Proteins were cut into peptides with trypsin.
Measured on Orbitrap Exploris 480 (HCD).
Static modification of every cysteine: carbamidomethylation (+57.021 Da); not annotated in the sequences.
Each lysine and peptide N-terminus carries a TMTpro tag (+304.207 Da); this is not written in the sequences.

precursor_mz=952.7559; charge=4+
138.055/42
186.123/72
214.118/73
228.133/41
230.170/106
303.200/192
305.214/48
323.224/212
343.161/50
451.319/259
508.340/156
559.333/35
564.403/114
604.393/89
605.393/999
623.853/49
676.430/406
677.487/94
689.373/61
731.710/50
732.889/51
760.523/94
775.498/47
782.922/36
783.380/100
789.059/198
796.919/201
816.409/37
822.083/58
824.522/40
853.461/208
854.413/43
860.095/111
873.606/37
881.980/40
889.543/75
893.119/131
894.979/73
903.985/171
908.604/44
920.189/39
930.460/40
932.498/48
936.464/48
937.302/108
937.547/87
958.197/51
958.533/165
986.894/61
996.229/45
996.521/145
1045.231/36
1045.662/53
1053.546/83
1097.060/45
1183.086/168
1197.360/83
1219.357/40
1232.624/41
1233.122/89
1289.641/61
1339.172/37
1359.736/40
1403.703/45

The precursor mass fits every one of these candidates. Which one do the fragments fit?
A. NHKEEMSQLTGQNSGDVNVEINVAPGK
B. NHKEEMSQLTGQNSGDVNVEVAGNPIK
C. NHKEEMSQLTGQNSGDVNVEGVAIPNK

Answer: A, NHKEEMSQLTGQNSGDVNVEINVAPGK. How many b and y ions match? 28 for A, 24 for B and 23 for C.

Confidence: confident
Fragment ions:
186.123 int VN-CO
214.118 int VN
228.133 int IN
303.200 y3++
305.214 intact tag
343.161 int NVE
451.319 y1
508.340 y2
559.333 b4++
605.393 y3
623.853 b5++
676.430 y4
689.373 b6++
731.710 b14+++
732.889 b7++
775.498 y5
789.059 b16+++
796.919 b8++
822.083 b17+++
853.461 b9++
860.095 b18+++
889.543 y6
893.119 b19+++
894.979 b10-H2O++
903.985 b10++
932.498 b11++
996.521 b12++
1053.546 b13++
1097.060 b14++
1183.086 b16++
1232.624 b17++
1233.122 b17++ iso1
1289.641 b18++
1339.172 b19++
1359.736 b6-H2O
1403.703 b20++